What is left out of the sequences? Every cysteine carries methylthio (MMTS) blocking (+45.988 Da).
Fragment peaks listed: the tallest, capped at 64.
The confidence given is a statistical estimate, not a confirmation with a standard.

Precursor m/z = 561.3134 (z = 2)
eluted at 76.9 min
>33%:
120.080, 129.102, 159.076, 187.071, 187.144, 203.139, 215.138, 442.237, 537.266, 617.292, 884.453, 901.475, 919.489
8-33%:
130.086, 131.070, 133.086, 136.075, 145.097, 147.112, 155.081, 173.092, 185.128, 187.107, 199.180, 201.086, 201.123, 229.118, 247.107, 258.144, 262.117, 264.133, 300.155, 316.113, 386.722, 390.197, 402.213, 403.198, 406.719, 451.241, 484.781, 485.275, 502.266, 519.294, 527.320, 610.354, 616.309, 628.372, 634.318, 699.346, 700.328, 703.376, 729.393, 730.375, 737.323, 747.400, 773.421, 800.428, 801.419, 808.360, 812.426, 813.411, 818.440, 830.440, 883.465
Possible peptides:
#1 QYKVDLATIA | firm, 99%
PTMs: none
Calculated mass: 1120.6128 Da
Precursor error: -0.5 ppm
Cleavages seen: 5 of 9
Observed mass: 1120.612 Da
Termini: one end was not made by the enzyme
Stretches of unproven order: Q1-V4, I9-A10
Peak annotations:
- 203.139: y2
- 901.475: b8-H2O
- 919.489: b8
- 617.292: b5-NH3
- 800.428: b7-H2O
- 730.375: b6-NH3
- 818.440: b7
- 136.075: imm(Y)
- 801.419: b7-NH3
- 616.309: b5-H2O
- 502.266: b4-NH3
- 747.400: b6
- 634.318: b5
- 451.241: b8-H2O²⁺
- 729.393: b6-H2O
- 264.133: a2
- 185.128: y2-H2O
- 402.213: b3-H2O
- 519.294: b4
- 403.198: b3-NH3
- 300.155: int. DLA

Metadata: The sample analysed here came from Marchantia polymorpha. Enzyme used for proteolysis: trypsin. Spectra were recorded on Orbitrap Exploris 480 using HCD fragmentation.